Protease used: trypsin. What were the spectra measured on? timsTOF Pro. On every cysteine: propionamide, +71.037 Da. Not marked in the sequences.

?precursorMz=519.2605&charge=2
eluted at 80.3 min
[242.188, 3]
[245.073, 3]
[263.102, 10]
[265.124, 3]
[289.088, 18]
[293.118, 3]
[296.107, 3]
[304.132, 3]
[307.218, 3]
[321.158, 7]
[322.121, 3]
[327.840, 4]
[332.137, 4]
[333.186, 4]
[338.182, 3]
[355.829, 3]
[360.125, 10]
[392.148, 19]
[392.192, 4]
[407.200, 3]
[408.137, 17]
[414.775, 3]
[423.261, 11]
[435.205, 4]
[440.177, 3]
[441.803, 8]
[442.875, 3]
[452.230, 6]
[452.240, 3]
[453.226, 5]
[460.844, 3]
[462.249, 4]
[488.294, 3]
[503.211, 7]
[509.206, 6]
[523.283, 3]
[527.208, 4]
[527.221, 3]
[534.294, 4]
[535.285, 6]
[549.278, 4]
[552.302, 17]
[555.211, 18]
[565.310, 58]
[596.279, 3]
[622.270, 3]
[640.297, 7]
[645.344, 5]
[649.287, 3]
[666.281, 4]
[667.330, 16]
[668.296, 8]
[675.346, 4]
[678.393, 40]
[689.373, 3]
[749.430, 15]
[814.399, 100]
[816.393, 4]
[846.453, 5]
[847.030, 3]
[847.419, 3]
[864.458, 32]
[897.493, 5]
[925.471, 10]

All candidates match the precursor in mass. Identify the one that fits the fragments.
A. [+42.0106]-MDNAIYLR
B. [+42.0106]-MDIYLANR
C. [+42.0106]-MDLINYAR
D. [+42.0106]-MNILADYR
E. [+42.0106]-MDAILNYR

[+42.0106]-MDAILNYR, listed as E. b and y ions matched to peaks: 3 for A, 3 for B, 3 for C, 2 for D and 8 for E.

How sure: 99%
Labelled peaks:
- 289.088: b2
- 321.158: y2-NH3
- 338.182: y2
- 360.125: b3
- 435.205: y3-NH3
- 452.230: y3
- 565.310: y4
- 678.393: y5
- 749.430: y6
- 846.453: y7-H2O
- 864.458: y7